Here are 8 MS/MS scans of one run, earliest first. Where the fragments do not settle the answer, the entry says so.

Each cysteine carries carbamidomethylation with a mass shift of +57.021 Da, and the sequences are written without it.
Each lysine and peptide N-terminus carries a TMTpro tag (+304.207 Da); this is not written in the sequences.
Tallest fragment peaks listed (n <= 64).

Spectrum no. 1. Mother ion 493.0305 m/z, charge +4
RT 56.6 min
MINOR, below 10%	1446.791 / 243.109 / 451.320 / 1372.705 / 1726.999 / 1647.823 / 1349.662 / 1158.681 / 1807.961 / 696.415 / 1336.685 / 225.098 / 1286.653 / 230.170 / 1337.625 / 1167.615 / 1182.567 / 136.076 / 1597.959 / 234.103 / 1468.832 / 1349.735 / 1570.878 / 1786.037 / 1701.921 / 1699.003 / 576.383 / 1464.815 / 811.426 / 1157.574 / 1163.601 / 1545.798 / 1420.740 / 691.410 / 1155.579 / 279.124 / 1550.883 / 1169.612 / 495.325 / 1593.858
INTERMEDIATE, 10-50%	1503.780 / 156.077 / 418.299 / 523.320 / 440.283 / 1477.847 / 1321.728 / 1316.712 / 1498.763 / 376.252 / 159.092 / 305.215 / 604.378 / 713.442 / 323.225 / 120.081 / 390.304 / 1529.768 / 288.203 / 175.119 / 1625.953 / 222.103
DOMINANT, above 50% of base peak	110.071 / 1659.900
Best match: not identified

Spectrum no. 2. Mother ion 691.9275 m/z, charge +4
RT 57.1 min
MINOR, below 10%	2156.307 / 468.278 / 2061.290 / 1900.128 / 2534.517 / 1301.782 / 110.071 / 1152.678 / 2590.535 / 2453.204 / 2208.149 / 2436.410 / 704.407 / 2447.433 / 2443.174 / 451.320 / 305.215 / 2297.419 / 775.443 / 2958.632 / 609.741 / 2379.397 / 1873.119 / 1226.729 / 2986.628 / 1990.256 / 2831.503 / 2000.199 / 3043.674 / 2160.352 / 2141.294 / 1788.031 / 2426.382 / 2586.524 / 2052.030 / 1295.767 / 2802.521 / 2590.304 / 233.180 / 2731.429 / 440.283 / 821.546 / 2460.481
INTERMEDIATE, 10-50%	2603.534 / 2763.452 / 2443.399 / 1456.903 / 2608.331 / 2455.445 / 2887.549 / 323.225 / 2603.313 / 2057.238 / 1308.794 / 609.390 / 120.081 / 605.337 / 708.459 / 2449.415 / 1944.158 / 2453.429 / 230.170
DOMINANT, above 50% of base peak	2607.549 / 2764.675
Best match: no peptide assigned

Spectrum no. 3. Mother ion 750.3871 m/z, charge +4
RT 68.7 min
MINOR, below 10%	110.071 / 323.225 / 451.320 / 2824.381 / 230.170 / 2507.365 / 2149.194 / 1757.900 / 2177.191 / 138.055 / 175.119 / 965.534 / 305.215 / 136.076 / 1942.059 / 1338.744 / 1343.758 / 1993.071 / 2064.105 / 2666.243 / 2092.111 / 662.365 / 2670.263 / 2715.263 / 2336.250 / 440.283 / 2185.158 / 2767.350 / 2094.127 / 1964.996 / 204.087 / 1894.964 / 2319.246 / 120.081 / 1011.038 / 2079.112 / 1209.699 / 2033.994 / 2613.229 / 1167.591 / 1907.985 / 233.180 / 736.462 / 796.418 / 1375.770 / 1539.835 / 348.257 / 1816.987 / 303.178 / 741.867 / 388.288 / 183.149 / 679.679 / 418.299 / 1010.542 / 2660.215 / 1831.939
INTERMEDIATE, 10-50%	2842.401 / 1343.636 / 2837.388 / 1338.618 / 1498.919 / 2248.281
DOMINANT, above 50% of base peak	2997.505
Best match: no peptide assigned

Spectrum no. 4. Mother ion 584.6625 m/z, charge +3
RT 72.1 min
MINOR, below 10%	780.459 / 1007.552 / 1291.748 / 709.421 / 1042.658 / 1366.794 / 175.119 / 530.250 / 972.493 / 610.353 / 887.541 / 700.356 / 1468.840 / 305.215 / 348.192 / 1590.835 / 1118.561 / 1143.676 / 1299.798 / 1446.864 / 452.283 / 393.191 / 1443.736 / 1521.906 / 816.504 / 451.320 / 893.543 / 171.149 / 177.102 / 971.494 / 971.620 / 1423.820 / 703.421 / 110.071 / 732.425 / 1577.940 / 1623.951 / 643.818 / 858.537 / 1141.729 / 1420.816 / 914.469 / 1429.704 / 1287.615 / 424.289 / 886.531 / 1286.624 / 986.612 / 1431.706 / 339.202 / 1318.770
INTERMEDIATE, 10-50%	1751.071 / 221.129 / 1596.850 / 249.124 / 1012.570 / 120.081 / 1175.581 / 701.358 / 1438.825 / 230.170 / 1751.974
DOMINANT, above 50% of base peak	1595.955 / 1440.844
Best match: unidentified

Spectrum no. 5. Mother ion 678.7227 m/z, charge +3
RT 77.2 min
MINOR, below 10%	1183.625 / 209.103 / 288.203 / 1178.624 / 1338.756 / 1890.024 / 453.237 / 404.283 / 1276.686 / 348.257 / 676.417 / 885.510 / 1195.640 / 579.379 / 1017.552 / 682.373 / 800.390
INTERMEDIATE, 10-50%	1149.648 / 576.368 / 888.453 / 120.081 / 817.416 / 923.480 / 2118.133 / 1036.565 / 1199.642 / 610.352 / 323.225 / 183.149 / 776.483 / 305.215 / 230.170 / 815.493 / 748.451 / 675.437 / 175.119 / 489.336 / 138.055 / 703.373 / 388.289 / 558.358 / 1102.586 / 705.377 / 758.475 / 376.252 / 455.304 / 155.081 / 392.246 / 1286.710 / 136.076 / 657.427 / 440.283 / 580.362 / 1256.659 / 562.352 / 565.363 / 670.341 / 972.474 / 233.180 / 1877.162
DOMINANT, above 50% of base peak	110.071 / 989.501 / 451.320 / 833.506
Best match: none found

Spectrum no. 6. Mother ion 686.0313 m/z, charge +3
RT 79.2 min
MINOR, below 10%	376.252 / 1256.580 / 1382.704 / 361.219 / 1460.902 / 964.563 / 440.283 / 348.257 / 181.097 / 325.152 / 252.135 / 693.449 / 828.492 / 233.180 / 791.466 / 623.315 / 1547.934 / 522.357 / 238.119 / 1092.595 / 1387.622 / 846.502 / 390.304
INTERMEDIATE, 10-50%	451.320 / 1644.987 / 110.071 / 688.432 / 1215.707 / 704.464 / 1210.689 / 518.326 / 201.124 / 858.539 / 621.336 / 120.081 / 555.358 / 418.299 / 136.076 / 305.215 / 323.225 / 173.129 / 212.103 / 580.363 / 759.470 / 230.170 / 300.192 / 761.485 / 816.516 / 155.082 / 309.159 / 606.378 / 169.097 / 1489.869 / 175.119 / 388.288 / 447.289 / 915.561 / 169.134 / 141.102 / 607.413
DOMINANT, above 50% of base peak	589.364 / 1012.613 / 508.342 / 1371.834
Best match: no reliable match

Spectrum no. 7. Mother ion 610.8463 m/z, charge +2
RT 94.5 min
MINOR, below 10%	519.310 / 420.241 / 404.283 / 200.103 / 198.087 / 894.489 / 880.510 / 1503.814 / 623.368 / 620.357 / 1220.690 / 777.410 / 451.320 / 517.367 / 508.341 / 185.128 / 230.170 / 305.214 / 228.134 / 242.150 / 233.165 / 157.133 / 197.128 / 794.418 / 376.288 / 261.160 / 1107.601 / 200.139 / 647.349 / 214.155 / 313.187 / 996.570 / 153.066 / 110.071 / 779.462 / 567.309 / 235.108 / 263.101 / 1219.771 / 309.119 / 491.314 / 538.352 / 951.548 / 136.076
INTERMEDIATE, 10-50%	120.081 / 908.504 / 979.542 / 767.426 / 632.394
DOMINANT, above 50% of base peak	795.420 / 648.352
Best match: unidentified

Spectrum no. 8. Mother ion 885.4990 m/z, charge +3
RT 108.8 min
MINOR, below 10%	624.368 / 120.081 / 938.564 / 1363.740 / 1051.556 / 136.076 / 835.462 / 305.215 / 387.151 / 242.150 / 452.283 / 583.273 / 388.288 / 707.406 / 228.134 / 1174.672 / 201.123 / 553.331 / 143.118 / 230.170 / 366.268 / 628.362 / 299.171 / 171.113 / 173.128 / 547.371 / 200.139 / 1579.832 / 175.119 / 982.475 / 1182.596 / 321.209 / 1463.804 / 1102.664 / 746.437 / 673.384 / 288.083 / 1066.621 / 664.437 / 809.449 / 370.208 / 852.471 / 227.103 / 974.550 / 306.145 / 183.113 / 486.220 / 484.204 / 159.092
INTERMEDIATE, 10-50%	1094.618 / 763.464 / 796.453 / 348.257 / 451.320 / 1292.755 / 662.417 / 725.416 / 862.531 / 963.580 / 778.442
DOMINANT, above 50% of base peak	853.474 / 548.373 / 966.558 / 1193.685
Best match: unidentified

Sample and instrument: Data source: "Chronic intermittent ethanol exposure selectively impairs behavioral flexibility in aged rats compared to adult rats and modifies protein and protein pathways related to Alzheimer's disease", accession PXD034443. Source species: Rattus norvegicus. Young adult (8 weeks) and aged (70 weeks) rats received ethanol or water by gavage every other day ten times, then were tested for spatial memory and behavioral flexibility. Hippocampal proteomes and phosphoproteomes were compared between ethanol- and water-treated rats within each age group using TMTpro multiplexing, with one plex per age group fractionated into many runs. Sample details: material: hippocampus; time: young adult (8 weeks old at start); tmt mix: ethanol gavage and water gavage rats; fraction: 6. Protease for the digest: trypsin. MS used: Q Exactive HF.